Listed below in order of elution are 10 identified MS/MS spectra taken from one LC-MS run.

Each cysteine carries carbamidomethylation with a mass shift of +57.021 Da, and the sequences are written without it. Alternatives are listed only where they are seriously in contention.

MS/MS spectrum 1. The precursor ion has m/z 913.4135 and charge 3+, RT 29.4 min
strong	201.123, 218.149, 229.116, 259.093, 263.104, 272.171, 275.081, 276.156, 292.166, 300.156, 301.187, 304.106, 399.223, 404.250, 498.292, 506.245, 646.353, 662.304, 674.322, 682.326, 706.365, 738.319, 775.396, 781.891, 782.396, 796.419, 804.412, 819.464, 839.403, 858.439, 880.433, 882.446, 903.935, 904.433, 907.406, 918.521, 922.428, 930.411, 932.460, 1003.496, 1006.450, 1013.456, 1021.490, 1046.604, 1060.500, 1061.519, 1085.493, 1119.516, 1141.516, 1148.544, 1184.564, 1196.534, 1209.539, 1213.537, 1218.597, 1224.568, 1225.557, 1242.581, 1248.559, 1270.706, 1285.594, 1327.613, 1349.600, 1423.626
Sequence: YKLQYSDDGATFSYYM[Oxidation]EAGQSVAK
Certainty: 0.90
Matched intensity: 11% | Bonds covered: 6 of 23 | Observed mass: 2737.219 Da
What each peak is: y(2)-NH3+ = 201.123 | y(2)+ = 218.149 | b(2)+ = 292.166 | y(4)+ = 404.250 | precursor-H2O+++ = 907.406 | b(8)+ = 1013.456 | b(10)+ = 1141.516 | y(12)+ = 1349.600
Looks chimeric with: FDEEEEKVLSLTEEK, 2+, precursor 912.94. Ions: b(2)+ = 263.104 | y(2)+ = 276.156 | y(4)+ = 506.245 | y(6)+ = 706.365 | y(9)+ = 1046.604 | b(9)+ = 1119.516

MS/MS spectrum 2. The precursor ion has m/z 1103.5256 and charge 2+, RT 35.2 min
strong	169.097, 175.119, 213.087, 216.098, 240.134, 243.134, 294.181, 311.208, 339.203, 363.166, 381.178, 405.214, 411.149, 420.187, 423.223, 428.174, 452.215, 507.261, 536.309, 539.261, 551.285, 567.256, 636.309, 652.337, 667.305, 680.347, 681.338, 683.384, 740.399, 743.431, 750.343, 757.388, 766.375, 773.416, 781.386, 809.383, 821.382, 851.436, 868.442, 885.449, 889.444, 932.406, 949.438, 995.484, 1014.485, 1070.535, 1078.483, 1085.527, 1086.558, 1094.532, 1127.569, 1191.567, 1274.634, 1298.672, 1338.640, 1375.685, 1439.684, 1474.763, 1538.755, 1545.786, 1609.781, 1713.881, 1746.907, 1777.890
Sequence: TNPDPAAVTFLEQANEGGM[Oxidation]VK with an M+1 precursor
Certainty: 0.90
Matched intensity: 70% | Bonds covered: 13 of 20 | Observed mass: 2205.037 Da (M+1 peak)
What each peak is: internal-PA = 169.097 | internal-PD = 213.087 | b(2)+ = 216.098 | internal-PAA = 240.134 | internal-LE = 243.134 | internal-PAAV = 339.203 | internal-PDPA = 381.178 | b(4)-NH3+ = 411.149 | b(4)+ = 428.174 | internal-PDPAA = 452.215 | y(5)+ = 507.261 | internal-PDPAAV = 551.285 | y(6)+ = 636.309 | b(7)+ = 667.305 | y(7)+ = 750.343 | y(8)-CH4SO+ = 757.388 | b(8)+ = 766.375 | y(8)+ = 821.382 | y(9)-CH4SO+ = 885.449 | y(17)++ = 889.444 | y(9)-NH3+ = 932.406 | y(9)+ = 949.438 | y(19)++ = 995.484 | b(10)+ = 1014.485 | y(10)+ = 1078.483 | precursor-NH3++ = 1094.532 | b(11)+ = 1127.569 | y(11)+ = 1191.567 | y(12)-CH4SO+ = 1274.634 | y(12)+ = 1338.640 | y(13)-CH4SO+ = 1375.685 | y(13)+ = 1439.684 | y(14)-CH4SO+ = 1474.763 | y(14)+ = 1538.755 | y(15)-CH4SO+ = 1545.786 | y(15)+ = 1609.781 | y(17)-CH4SO+ = 1713.881 | y(17)+ = 1777.890

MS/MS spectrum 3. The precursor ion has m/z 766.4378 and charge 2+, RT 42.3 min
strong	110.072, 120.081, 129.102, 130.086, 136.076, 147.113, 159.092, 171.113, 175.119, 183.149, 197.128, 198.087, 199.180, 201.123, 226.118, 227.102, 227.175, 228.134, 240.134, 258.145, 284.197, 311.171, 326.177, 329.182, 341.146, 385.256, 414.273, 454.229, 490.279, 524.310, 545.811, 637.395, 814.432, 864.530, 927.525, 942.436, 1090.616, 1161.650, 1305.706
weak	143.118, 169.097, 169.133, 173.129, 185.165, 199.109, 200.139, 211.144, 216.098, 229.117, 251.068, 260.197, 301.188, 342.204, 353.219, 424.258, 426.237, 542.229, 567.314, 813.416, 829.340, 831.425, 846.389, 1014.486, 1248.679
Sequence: LLGSAPENIITYLK
Certainty: 0.99
Matched intensity: 61% | Bonds covered: 8 of 13 | Observed mass: 1530.861 Da
What each peak is: y(1)-H2O+ = 129.102 | y(1)-NH3+ = 130.086 | imm. Y = 136.076 | internal-LG-CO = 143.118 | y(1)+ = 147.113 | internal-AP = 169.097 | internal-LG = 171.113 | internal-GSA-H2O = 198.087 | internal-PE-CO = 199.109 | a(2)+ = 199.180 | internal-NI-CO = 200.139 | internal-GSA = 216.098 | internal-PE = 227.102 | b(2)+ = 227.175 | internal-NI = 228.134 | internal-LGS-H2O = 240.134 | internal-LGS = 258.145 | y(2)+ = 260.197 | b(3)+ = 284.197 | internal-LGSA = 329.182 | internal-PEN = 341.146 | b(4)-H2O+ = 353.219 | b(5)-H2O+ = 424.258 | internal-PENI = 454.229 | y(4)+ = 524.310 | y(9)++ = 545.811 | internal-PENII = 567.314 | y(5)+ = 637.395 | y(9)+ = 1090.616 | y(10)+ = 1161.650 | y(11)+ = 1248.679 | y(12)+ = 1305.706

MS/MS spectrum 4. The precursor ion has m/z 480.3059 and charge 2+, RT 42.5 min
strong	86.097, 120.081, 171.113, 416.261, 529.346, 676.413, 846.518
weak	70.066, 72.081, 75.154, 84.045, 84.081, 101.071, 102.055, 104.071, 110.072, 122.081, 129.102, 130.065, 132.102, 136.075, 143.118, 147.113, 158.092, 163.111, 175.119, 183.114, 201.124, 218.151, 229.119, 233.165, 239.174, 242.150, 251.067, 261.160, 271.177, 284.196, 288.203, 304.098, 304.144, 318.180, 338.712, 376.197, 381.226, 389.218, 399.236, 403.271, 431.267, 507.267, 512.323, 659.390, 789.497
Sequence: LGLFLQLR
Certainty: 0.99
Matched intensity: 85% | Bonds covered: 7 of 7 | Observed mass: 958.597 Da
What each peak is: imm. Q-NH3 = 84.045 | imm. L/I = 86.097 | imm. Q = 101.071 | imm. F = 120.081 | a(2)+ = 143.118 | y(1)-NH3+ = 158.092 | b(2)+ = 171.113 | y(1)+ = 175.119 | internal-LF-CO = 233.165 | internal-LQ = 242.150 | internal-LF = 261.160 | y(2)-NH3+ = 271.177 | b(3)+ = 284.196 | y(2)+ = 288.203 | internal-GLF = 318.180 | y(5)++ = 338.712 | internal-FLQ = 389.218 | y(3)-NH3+ = 399.236 | a(4)+ = 403.271 | y(3)+ = 416.261 | b(4)+ = 431.267 | y(4)-NH3+ = 512.323 | y(4)+ = 529.346 | y(5)-NH3+ = 659.390 | y(5)+ = 676.413 | y(6)+ = 789.497 | y(7)+ = 846.518

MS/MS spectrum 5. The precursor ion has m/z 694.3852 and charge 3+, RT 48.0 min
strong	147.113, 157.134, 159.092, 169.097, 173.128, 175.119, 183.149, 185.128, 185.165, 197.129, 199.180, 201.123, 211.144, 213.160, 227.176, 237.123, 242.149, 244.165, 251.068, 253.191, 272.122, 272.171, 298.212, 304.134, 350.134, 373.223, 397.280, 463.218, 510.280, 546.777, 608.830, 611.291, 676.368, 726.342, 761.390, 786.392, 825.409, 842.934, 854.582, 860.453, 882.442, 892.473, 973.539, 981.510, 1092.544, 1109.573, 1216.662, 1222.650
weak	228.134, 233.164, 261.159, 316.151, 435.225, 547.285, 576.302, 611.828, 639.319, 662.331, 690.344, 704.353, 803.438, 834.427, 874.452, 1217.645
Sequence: ALLVLSDFLQVGVSEHTPR
Certainty: 0.99
Matched intensity: 65% | Bonds covered: 13 of 18 | Observed mass: 2080.134 Da
What each peak is: a(2)+ = 157.134 | internal-LS-CO = 173.128 | y(1)+ = 175.119 | b(2)+ = 185.128 | internal-LV-CO = 185.165 | internal-LL-CO = 199.180 | internal-LS = 201.123 | internal-LV = 213.160 | internal-LL = 227.176 | internal-QV = 228.134 | internal-FL-CO = 233.164 | internal-LQ = 242.149 | internal-FL = 261.159 | y(2)+ = 272.171 | b(3)+ = 298.212 | internal-LSD = 316.151 | internal-SDF = 350.134 | y(3)+ = 373.223 | b(4)+ = 397.280 | internal-LSDF = 463.218 | y(4)+ = 510.280 | y(10)-NH3++ = 546.777 | y(11)++ = 611.828 | y(5)+ = 639.319 | y(14)++ = 786.392 | y(15)-NH3++ = 834.427 | y(15)++ = 842.934 | y(8)+ = 882.442 | y(16)++ = 892.473 | y(9)+ = 981.510 | y(10)-NH3+ = 1092.544 | y(10)+ = 1109.573 | y(11)+ = 1222.650

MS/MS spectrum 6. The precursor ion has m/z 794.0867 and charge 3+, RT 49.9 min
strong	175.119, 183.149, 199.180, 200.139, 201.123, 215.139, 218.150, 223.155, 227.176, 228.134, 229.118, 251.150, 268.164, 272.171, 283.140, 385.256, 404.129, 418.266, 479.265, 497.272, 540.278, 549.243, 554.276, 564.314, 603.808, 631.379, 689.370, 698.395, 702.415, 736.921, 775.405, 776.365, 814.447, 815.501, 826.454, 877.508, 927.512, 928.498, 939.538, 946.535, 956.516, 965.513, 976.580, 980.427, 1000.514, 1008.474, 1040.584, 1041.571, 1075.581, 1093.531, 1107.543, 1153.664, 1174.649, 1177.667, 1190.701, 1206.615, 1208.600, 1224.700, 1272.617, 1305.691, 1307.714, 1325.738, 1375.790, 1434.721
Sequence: VTFEELVKEMVQEDIALMKK
Certainty: 0.90
Matched intensity: 15% | Bonds covered: 5 of 19 | Observed mass: 2379.238 Da
What each peak is: b(2)+ = 201.123 | b(10)++ = 603.808 | b(8)-H2O+ = 928.498 | b(8)+ = 946.535 | b(9)+ = 1075.581 | y(10)+ = 1174.649 | b(10)+ = 1206.615 | b(11)+ = 1305.691 | y(12)+ = 1434.721
Looks chimeric with: IPGGATLVFEVELLK, 2+, precursor 793.46. Ions: b(3)+ = 268.164 | b(6)+ = 497.272 | y(7)+ = 877.508 | y(8)+ = 976.580 | y(10)+ = 1190.701 | y(13)+ = 1375.790

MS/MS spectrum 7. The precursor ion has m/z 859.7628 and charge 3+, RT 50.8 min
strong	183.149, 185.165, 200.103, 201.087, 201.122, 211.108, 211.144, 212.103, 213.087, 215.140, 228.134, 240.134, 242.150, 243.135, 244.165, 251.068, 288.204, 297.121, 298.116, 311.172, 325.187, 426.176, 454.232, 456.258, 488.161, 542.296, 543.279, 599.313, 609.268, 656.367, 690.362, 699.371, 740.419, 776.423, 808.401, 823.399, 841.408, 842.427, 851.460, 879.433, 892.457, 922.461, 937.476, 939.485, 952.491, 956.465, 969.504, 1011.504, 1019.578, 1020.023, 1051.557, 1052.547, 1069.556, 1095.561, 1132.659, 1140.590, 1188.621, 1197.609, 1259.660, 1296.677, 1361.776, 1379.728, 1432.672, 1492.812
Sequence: [Gln->pyro-Glu]-QWQITNTVNHLAHVPDSFFAIR
Certainty: 0.90
Matched intensity: 23% | Bonds covered: 10 of 21 | Observed mass: 2576.267 Da
What each peak is: y(2)+ = 288.204 | b(2)+ = 298.116 | b(3)+ = 426.176 | y(6)+ = 740.419 | y(8)+ = 952.491 | y(17)++ = 969.504 | y(18)-NH3++ = 1011.504 | y(18)++ = 1020.023 | y(9)+ = 1051.557 | y(20)++ = 1140.590 | y(10)+ = 1188.621 | y(11)+ = 1259.660

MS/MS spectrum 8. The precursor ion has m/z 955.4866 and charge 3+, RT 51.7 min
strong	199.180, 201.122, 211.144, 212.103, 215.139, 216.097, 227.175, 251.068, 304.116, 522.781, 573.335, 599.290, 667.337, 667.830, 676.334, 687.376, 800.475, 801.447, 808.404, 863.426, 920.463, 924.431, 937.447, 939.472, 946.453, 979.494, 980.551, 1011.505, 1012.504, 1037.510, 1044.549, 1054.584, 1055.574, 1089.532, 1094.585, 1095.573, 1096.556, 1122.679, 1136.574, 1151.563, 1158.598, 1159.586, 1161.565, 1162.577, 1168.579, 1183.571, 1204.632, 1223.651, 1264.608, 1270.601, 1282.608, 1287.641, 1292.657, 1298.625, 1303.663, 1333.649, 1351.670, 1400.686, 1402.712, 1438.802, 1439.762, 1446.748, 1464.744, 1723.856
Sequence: LGDPAEFGHLVQSIIENPM[Oxidation]LNGEVIR
Certainty: 0.90
Matched intensity: 40% | Bonds covered: 12 of 25 | Observed mass: 2863.438 Da
What each peak is: y(9)++ = 522.781 | y(5)+ = 573.335 | b(13)-H2O++ = 667.337 | b(13)-NH3++ = 667.830 | b(13)++ = 676.334 | y(6)+ = 687.376 | y(7)+ = 800.475 | b(9)+ = 924.431 | y(9)-CH4SO+ = 980.551 | b(10)+ = 1037.510 | y(9)+ = 1044.549 | b(20)++ = 1089.532 | b(11)+ = 1136.574 | y(10)+ = 1158.598 | b(12)+ = 1264.608 | y(11)-NH3+ = 1270.601 | y(11)+ = 1287.641 | b(13)-H2O+ = 1333.649 | b(13)+ = 1351.670 | b(14)-H2O+ = 1446.748 | b(14)+ = 1464.744

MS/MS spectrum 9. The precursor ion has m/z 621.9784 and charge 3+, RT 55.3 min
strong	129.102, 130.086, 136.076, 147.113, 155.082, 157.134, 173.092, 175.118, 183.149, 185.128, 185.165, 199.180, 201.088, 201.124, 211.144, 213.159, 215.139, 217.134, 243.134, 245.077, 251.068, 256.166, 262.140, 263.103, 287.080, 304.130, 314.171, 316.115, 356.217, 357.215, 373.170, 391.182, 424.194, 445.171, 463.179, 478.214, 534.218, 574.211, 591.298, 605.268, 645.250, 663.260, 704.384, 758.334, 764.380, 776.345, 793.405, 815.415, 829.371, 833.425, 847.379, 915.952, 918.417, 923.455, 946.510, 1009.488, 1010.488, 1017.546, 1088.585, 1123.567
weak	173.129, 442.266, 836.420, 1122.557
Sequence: EAFDEAIAALELLSEDK
Certainty: 0.99
Matched intensity: 72% | Bonds covered: 13 of 16 | Observed mass: 1862.913 Da
What each peak is: y(1)-H2O+ = 129.102 | y(1)-NH3+ = 130.086 | y(1)+ = 147.113 | internal-AI-CO = 157.134 | a(2)+ = 173.092 | internal-LS-CO = 173.129 | internal-AI = 185.128 | b(2)+ = 201.088 | internal-LS = 201.124 | internal-LE-CO = 215.139 | internal-LE = 243.134 | internal-DE = 245.077 | internal-AIA = 256.166 | y(2)+ = 262.140 | internal-FD = 263.103 | internal-EAI = 314.171 | internal-DEA = 316.115 | internal-LEL = 356.217 | y(3)-H2O+ = 373.170 | y(3)+ = 391.182 | b(4)-H2O+ = 445.171 | b(4)+ = 463.179 | y(4)+ = 478.214 | b(5)-H2O+ = 574.211 | y(5)+ = 591.298 | b(6)-H2O+ = 645.250 | b(6)+ = 663.260 | y(6)+ = 704.384 | b(7)-H2O+ = 758.334 | b(7)+ = 776.345 | y(7)-H2O+ = 815.415 | b(8)-H2O+ = 829.371 | y(7)+ = 833.425 | b(8)+ = 847.379 | b(9)+ = 918.417 | y(8)+ = 946.510 | y(9)+ = 1017.546 | y(10)+ = 1088.585

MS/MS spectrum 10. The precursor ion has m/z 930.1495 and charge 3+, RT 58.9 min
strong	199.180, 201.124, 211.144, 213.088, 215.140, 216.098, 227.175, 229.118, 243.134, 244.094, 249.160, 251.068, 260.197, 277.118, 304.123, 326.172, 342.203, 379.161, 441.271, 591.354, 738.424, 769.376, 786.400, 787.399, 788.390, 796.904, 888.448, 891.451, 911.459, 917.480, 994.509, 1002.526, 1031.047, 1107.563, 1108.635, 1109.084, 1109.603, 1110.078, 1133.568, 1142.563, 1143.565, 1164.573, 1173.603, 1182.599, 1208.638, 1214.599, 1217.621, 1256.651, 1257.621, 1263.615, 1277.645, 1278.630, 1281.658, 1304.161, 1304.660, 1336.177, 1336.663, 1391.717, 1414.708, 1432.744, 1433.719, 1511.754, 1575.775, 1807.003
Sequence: LLESEGVEVLTSVSHTLYDIDEVIK
Certainty: 0.90
Matched intensity: 17% | Bonds covered: 8 of 24 | Observed mass: 2787.427 Da
What each peak is: a(2)+ = 199.180 | b(2)+ = 227.175 | y(2)+ = 260.197 | y(8)+ = 994.509 | y(18)++ = 1031.047 | y(20)++ = 1109.084 | y(21)++ = 1173.603 | y(10)+ = 1208.638 | y(23)++ = 1281.658 | y(12)-H2O+ = 1414.708 | y(12)+ = 1432.744

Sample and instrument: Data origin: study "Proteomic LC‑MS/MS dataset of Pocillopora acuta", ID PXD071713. Source organism: Pocillopora acuta. Digest: trypsin. These are HCD spectra acquired on Q Exactive HF.